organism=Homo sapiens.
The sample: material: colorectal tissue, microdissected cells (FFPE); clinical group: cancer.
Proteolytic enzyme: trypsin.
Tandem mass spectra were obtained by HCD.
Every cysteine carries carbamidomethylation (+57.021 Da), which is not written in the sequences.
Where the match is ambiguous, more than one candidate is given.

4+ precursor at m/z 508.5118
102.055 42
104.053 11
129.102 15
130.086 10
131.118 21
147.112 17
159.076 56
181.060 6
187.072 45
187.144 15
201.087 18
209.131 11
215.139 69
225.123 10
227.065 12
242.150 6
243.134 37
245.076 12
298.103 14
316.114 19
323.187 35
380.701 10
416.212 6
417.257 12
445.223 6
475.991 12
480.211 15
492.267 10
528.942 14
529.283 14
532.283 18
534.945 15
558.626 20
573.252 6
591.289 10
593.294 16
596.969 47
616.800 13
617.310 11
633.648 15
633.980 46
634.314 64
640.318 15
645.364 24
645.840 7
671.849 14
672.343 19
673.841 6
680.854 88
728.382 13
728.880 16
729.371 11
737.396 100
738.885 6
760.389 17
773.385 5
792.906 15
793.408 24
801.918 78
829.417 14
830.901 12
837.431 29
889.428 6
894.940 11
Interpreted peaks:
ion	m/z
y1	147.112
y3	417.257
y3++	209.131
y4	532.283
y5	645.364
y5++	323.187
y6	760.389
y6++	380.701
y7	889.428
y7++	445.223
y11++	680.854
y12++	737.396
y13++	801.918
y13+++	534.945
y14++	837.431
y14+++	558.626
y15++	894.940
y15+++	596.969
b2	243.134
y1-H2O	129.102
y1-NH3	130.086
y11-H2O++	671.849
y11-NH3++	672.343
y12-H2O++	728.382
y12-NH3++	728.880
y13-H2O++	792.906
y13-NH3++	793.408
b2-H2O	225.123
a2	215.139
int. DA-CO	159.076
int. DA	187.072
int. AE	201.087
int. Q[+0.9840]D	245.076
int. Q[+0.9840]DA	316.114
imm. E	102.055
imm. M	104.053
Sequence: LQ[+0.9840]DAEIARLMEDLDRNK
Match probability: 0.65
Also possible: LQDAEIARLMEDLDRNK picked at isotope +1, 0.30
The 1 Da shift has two readings: isotope or deamidation.
Organism: Homo sapiens
Observed mass: 2030.018 Da